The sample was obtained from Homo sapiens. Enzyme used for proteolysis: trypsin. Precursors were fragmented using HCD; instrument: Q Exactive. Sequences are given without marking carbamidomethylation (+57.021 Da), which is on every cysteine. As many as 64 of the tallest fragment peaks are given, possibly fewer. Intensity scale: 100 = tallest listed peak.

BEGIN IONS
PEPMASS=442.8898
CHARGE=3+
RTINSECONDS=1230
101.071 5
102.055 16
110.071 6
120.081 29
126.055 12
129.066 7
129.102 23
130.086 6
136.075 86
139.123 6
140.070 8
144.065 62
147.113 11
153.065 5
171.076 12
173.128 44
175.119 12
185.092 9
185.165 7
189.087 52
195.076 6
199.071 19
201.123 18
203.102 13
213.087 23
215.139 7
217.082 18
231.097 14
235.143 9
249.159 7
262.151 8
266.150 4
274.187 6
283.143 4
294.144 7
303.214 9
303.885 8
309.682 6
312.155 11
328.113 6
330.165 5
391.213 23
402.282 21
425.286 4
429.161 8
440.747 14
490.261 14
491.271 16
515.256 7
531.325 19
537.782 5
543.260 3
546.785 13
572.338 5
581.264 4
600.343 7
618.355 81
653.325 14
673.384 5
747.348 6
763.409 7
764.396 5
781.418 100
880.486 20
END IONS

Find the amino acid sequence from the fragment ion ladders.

The neutral mass of the precursor (m/z 442.8898, 3+) is 1325.648 Da.

From a start of water plus a proton (19.018), the y ions read from the C-terminal end:
y1 147.113: +128.095 = K
y2 303.214: +156.101 = R
y3 402.282: +99.068 = V
y4 531.325: +129.043 = E
y5 618.355: +87.030 = S
y6 781.418: +163.063 = Y
y7 880.486: +99.068 = V
What remains between the final y ion and the whole peptide (MH+)? 446.17 = an unread stretch

These steps get as far as [gap 446.17]VYSEVRK, leaving the gaps open.

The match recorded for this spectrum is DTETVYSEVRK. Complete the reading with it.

DTET weighs 446.165, for the gap of 446.17.
Whole peptide: calculated 1325.646 Da, measured 1325.648.

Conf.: confident, 99%
Peak annotations:
147.113 y1 +K
303.214 y2 +R
402.282 y3 +V
531.325 y4 +E
618.355 y5 +S
309.682 y5^2
781.418 y6 +Y
391.213 y6^2
880.486 y7 +V
440.747 y7^2
491.271 y8^2 +T
217.082 b2 +DT
129.102 y1-H2O
130.086 y1-NH3
600.343 y5-H2O
763.409 y6-H2O
764.396 y6-NH3
546.785 y9-H2O^2
199.071 b2-H2O
328.113 b3-H2O
429.161 b4-H2O
189.087 a2
173.128 internal TV-CO
201.123 internal TV
203.102 internal TE-CO
213.087 internal TE-H2O
231.097 internal TE
312.155 internal ETV-H2O
330.165 internal ETV
102.055 imm. E
136.075 imm. Y